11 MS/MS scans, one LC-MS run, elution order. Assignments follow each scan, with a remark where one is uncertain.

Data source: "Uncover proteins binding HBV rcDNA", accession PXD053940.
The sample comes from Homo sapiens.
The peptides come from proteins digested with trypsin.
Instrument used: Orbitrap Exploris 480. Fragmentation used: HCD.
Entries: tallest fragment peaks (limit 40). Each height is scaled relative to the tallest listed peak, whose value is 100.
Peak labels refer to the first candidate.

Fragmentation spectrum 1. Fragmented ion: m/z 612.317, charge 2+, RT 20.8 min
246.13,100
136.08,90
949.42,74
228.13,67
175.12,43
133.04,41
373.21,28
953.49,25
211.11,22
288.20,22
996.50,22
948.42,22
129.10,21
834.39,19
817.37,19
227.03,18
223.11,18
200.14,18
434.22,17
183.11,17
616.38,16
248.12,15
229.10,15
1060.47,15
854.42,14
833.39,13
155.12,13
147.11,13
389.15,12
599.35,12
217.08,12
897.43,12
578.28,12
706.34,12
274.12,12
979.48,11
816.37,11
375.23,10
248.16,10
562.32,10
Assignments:
147.11,y1
248.16,y2
434.22,y4
897.43,y7
996.50,y8
228.13,b2
129.10,y1-H2O
979.48,y8-NH3
211.11,b2-NH3
200.14,a2
136.08,Y immonium
Leading candidate: VQVEYK(+43.01)GETK
Confidence: 55%

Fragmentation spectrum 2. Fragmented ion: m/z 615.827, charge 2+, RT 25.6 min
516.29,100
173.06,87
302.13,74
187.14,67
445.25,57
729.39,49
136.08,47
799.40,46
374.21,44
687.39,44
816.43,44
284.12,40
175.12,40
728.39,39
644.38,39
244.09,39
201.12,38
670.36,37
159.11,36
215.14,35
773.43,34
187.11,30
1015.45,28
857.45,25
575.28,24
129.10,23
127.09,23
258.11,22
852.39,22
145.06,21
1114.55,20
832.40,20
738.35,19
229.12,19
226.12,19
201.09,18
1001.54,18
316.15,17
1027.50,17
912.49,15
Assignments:
175.12,y1
374.21,y3
445.25,y4
516.29,y5
687.39,y6
816.43,y7
187.11,b2
302.13,b3
857.45,b8
670.36,y6-NH3
799.40,y7-NH3
912.49,y8-NH3
1027.50,y9-NH3
1114.55,y10-NH3
284.12,b3-H2O
159.11,a2
201.12,internal DL-CO
229.12,internal DL
316.15,internal SDL
Leading candidate: VSDLEK(+43.01)AAAQR
Confidence: 90%
Elemental formula: C50H87N17O19

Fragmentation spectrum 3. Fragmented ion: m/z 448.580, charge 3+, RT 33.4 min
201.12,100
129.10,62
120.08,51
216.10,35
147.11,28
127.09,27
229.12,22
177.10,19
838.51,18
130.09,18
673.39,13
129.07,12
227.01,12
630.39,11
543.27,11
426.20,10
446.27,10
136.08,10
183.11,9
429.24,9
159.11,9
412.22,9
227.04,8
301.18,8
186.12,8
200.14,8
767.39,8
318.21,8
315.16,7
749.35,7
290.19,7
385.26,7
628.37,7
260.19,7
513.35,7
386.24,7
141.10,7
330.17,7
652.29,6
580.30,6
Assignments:
147.11,y1
318.21,y2
446.27,y3
673.39,y5
229.12,b2
330.17,b3
543.27,b5
129.10,y1-H2O
130.09,y1-NH3
301.18,y2-NH3
429.24,y3-NH3
426.20,b4-H2O
201.12,a2
315.16,internal TNV
Leading candidate: DLTNVQNLQK(+43.01)K
Confidence: 90%
Elemental formula: C56H98N18O20

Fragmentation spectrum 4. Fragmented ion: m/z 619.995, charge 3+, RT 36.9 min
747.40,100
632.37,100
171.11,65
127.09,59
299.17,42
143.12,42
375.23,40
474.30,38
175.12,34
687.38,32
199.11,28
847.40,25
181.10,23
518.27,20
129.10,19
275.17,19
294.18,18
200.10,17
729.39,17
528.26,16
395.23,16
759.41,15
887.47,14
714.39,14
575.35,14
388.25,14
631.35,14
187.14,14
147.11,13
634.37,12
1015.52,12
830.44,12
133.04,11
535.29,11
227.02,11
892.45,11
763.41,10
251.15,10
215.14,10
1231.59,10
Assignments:
175.12,y1
375.23,y3
474.30,y4
575.35,y5
632.37,y6
747.40,y7
171.11,b2
299.17,b3
729.39,y7-H2O
1015.52,y9-NH3
1231.59,y11-NH3
143.12,a2
181.10,internal PT-H2O
187.14,internal TI-CO
199.11,internal PT
200.10,internal AQ
215.14,internal TI
528.26,internal PTITD
Leading candidate: VAQPTITDNK(+43.01)DGTVTVR
Confidence: 90%
Elemental formula: C77H132N24O29

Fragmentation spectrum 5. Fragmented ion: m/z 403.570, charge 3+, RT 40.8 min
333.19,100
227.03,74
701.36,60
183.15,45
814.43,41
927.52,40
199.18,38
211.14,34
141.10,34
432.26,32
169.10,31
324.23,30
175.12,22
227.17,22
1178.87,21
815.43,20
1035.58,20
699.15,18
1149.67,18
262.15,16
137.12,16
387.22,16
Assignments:
175.12,y1
262.15,y2
333.19,y3
432.26,y4
701.36,y7
814.43,y8
927.52,y9
169.10,b2
141.10,a2
183.15,internal PI-CO
199.18,internal IL-CO
211.14,internal PI
227.17,internal IL
324.23,internal PIL
Leading candidate: APILIAT(-18.01)DVASR
Confidence: 60%
Next best: APILIATD(-18.01)VASR - 30%

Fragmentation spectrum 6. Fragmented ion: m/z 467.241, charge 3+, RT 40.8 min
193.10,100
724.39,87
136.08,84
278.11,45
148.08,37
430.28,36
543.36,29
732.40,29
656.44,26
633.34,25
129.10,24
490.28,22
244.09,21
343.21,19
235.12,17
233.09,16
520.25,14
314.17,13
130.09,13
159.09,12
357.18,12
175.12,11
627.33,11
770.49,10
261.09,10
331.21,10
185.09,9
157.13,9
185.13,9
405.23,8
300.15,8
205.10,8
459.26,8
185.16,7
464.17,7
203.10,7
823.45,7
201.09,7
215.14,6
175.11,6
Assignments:
175.12,y1
343.21,y3
490.28,y4
627.33,y5
314.17,y5++
724.39,y6
823.45,y7
278.11,b2
464.17,b4
520.25,b9-H2O++
193.10,a1
235.12,internal PH
244.09,internal GGE
300.15,internal GEL
357.18,internal GGEL
136.08,Y immonium
Leading candidate: (+57.02)-YGGELVPHFPAR
Confidence: 65%

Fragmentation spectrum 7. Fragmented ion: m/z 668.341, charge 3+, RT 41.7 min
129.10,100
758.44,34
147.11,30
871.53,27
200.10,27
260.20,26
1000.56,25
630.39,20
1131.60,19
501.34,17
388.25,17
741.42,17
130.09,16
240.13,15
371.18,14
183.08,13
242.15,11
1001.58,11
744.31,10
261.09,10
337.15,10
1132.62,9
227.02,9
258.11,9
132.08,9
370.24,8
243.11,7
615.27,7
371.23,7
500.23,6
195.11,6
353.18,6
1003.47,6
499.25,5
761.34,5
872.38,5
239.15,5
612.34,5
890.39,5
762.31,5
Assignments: none
Leading candidate: unassigned

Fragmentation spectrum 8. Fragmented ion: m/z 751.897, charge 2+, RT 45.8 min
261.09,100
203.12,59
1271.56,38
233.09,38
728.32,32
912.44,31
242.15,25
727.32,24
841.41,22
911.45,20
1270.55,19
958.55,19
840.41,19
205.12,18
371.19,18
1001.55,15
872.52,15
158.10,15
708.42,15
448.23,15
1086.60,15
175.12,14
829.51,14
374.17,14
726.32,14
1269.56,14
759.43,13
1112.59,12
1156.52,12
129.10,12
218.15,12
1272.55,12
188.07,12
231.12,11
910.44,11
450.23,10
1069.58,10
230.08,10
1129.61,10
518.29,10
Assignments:
218.15,y2
518.29,y4
759.43,y6
872.52,y7
1001.55,y8
1129.61,y9
261.09,b2
374.17,b3
129.10,y1-H2O
1112.59,y9-NH3
727.32,b6-NH3
233.09,a2
371.19,internal ELQ
Leading candidate: MELQEIQLK(+43.01)EAK
Confidence: 45%
Next best: MEIQEIQLK(+43.01)EAK - 45%

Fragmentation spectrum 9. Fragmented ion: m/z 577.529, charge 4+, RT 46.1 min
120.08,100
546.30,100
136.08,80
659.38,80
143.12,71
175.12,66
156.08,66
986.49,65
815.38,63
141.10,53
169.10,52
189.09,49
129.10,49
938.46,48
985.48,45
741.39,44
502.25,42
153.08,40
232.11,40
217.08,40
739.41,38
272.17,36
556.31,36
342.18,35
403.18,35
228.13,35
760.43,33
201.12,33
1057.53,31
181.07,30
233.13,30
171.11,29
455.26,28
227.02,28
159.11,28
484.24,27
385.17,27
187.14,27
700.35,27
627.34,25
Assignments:
175.12,y1
546.30,y5
659.38,y6
760.43,y7
181.07,b1
153.08,a1
120.08,F immonium
Leading candidate: (+43.01)-HC(+57.02)VTFVLHEEDHTLGNSLR
Confidence: 40%

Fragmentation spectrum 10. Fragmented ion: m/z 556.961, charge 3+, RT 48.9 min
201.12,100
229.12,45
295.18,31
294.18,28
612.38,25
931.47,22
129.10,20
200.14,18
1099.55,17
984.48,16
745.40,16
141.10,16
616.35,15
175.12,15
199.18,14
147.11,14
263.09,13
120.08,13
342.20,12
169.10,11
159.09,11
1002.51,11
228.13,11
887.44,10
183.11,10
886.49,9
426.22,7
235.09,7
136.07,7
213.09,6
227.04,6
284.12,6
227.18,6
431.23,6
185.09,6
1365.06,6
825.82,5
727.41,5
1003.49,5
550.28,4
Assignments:
175.12,y1
431.23,y3
616.35,y4
745.40,y5
931.47,y6
1002.51,y7
1099.55,y8
550.28,y8++
229.12,b2
342.20,b3
201.12,a2
141.10,internal PA-CO
169.10,internal PA
185.09,internal DP-CO
199.18,internal LL-CO
213.09,internal DP
227.18,internal LL
284.12,internal DPA
159.09,W immonium
Leading candidate: DLLLDPAWEK(+57.02)QQR
Confidence: 75%

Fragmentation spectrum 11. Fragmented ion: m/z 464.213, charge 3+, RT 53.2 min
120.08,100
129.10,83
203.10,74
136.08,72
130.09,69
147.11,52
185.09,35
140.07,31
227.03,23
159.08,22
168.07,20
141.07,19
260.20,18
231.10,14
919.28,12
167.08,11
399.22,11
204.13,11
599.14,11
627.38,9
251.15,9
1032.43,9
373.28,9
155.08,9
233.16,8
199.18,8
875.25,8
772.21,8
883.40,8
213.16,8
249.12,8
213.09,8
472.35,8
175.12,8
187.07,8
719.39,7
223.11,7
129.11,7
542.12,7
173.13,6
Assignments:
147.11,y1
260.20,y2
373.28,y3
472.35,y4
231.10,b2
772.21,b6
919.28,b7
129.10,y1-H2O
130.09,y1-NH3
213.09,b2-H2O
203.10,a2
213.16,internal VL
120.08,F immonium
Leading candidate: TEMENEFVLIK + a calcium ion in place of two protons (+37.947 Da) (site open)
Confidence: 90%